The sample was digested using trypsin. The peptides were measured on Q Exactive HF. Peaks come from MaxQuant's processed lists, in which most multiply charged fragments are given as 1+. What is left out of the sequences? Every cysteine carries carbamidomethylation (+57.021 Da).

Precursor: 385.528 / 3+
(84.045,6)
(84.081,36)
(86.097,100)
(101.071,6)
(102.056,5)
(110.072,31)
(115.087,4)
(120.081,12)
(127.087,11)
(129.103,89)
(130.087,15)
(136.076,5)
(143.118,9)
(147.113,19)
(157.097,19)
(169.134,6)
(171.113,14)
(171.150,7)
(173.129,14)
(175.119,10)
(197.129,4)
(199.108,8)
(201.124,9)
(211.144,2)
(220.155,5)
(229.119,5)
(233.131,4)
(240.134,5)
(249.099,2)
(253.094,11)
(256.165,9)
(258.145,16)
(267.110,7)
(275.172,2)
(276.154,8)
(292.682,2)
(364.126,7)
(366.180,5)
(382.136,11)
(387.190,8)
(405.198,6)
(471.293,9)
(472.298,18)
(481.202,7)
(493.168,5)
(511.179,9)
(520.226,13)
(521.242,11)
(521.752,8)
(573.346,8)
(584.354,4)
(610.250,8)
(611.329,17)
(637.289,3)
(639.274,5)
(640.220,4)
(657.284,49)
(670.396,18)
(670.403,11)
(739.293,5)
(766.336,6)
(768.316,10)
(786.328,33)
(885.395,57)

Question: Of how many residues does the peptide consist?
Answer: It has 10 residues.

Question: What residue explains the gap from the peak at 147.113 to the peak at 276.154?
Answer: Gap of 129.041 observed, consistent with residue mass 129.043 for glutamate (E).

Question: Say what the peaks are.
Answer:
147.113	y1
276.154	y2
405.198	y3
520.226	y4
657.284	y5
786.328	y6
885.395	y7
521.242	y9++
171.113	b2
129.103	y1-H2O
130.087	y1-NH3
258.145	y2-H2O
387.190	y3-H2O
639.274	y5-H2O
768.316	y6-H2O
143.118	a2
157.097	int GV
201.124	int VE-CO
229.119	int VE
249.099	int EH-H2O
253.094	int HD
256.165	int GVV
267.110	int EH
364.126	int EHD-H2O
366.180	int VEH
382.136	int EHD
481.202	int VEHD
511.179	int EHDE
84.045	imm. E-H2O
84.081	imm. K-NH3
86.097	imm. L/I
102.056	imm. E
110.072	imm. H

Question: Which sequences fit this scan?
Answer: IGVVEHDEEK, probability 99%

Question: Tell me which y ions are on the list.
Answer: y1, y2, y3, y4, y5, y6, y7 and y9.